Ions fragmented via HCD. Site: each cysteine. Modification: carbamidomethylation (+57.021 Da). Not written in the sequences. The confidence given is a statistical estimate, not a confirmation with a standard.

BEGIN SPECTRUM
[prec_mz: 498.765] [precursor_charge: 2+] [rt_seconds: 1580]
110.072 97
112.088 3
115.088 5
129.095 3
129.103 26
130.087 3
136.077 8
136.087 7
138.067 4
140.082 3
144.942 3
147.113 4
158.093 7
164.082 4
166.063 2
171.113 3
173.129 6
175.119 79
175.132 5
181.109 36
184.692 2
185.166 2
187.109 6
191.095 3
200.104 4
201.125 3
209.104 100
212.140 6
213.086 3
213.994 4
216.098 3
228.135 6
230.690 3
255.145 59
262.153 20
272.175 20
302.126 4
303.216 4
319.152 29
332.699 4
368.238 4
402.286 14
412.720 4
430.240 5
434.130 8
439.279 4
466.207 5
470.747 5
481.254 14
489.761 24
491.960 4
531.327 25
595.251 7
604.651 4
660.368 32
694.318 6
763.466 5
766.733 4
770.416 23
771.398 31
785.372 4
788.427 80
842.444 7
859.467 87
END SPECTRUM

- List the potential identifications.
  {"HAQEEVKR": "99%"}

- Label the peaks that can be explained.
  * 110.07 = Imm-H
* 112.09 = Imm-R-17
* 158.09 = y1-17
* 175.12 = y1
* 181.11 = a2
* 191.10 = b2-18
* 200.10 = int. AQ
* 209.10 = b2
* 303.22 = y2
* 319.15 = b3-18
* 402.29 = y3
* 430.24 = y7^2
* 466.21 = b4
* 489.76 = prec-18^2
* 531.33 = y4
* 595.25 = b5
* 660.37 = y5
* 694.32 = b6
* 770.42 = y6-18
* 771.40 = y6-17
* 788.43 = y6
* 842.44 = y7-17
* 859.47 = y7

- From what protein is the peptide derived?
  26S proteasome regulatory subunit 6B (PSMC4, P43686), residues 74 to 81.

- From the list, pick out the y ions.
  y1, y2, y3, y4, y5, y6 and y7.